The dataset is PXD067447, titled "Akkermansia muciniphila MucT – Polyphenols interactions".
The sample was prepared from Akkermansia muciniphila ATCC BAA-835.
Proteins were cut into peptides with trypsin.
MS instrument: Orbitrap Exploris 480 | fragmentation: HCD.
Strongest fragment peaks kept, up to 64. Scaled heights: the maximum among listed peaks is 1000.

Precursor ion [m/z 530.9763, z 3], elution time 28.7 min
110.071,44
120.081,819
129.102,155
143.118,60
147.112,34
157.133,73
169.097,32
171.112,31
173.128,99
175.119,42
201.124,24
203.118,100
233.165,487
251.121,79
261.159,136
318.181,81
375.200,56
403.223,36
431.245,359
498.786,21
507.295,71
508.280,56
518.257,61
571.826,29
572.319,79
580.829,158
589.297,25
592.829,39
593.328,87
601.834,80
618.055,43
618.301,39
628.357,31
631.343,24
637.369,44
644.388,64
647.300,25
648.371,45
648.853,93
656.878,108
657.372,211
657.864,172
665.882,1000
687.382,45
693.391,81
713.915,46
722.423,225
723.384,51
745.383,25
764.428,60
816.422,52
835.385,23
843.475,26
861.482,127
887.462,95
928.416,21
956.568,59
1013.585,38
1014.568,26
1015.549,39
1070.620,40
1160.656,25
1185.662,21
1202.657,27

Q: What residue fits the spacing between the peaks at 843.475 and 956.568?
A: The gap equals 113.093 and corresponds to leucine or isoleucine (L/I), which has a residue mass of 113.084.

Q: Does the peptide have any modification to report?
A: No, none.

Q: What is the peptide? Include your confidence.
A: FLGLFGIRPSKNNK - 99%

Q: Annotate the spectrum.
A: 120.08 -> imm. F; 129.10 -> y1-H2O+; 143.12 -> LG-CO internal; 147.11 -> y1+; 171.11 -> LG internal; 233.17 -> a2+; 261.16 -> b2+; 318.18 -> b3+; 375.20 -> y3+; 498.79 -> y9-NH3++; 507.30 -> y9++; 571.83 -> y10-H2O++; 572.32 -> y5-H2O+; 580.83 -> y10++; 628.36 -> y11-H2O++; 637.37 -> y11++; 656.88 -> b12-H2O++; 657.37 -> b12-NH3++; 665.88 -> b12++; 687.38 -> y6+; 722.42 -> y13++; 843.48 -> y7+; 956.57 -> y8+; 1013.59 -> y9+; 1070.62 -> b10-H2O+; 1160.66 -> y10+
Probably mixed in: FMEGLKAANIDLDR, 3+, precursor 531.61. Ions: 175.12 -> y1+; 518.26 -> y4+; 631.34 -> y5+; 745.38 -> y6+; 816.42 -> y7+; 887.46 -> y8+; 1015.55 -> y9+; 1185.66 -> y11+